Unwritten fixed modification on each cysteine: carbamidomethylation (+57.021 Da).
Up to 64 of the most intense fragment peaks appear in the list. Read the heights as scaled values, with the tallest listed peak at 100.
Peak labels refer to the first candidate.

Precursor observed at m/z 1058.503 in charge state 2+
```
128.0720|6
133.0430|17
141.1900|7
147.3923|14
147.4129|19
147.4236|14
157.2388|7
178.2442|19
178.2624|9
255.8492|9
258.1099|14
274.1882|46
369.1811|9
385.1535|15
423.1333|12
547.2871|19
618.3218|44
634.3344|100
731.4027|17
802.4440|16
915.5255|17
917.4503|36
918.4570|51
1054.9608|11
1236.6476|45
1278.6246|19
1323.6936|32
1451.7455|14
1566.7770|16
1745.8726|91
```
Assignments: 274.1882 -> y_2, 547.2871 -> y_5, 618.3218 -> y_6, 731.4027 -> y_7, 802.4440 -> y_8, 915.5255 -> y_9, 1236.6476 -> y_12, 1323.6936 -> y_13, 1451.7455 -> y_14, 1566.7770 -> y_15, 385.1535 -> b_3-H2O, 423.1333 -> CFD internal, 133.0430 -> imm C(cam)
Candidate: ELCFDQSGTYLAIAGTDVR (almost certain, 99%)
Modified residues: only the fixed ones | Elemental formula: C91H142N24O32S | Observed mass: 2114.991 Da | Order not shown by the fragments: E1-F4, G8-Y10, G15-D17, V18-R19

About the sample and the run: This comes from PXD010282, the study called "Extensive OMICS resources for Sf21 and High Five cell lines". Organisms in this study: Spodoptera frugiperda and Trichoplusia ni. Sample conditions: strain: High Five; material: cells; extract: tryptic peptides, high pH reversed-phase prefractionated; method: MaxQuant Andromeda peak list, HCD FTMS. Digestion: trypsin. The peak lists were processed by MaxQuant, which moves fragments of known charge to their 1+ m/z.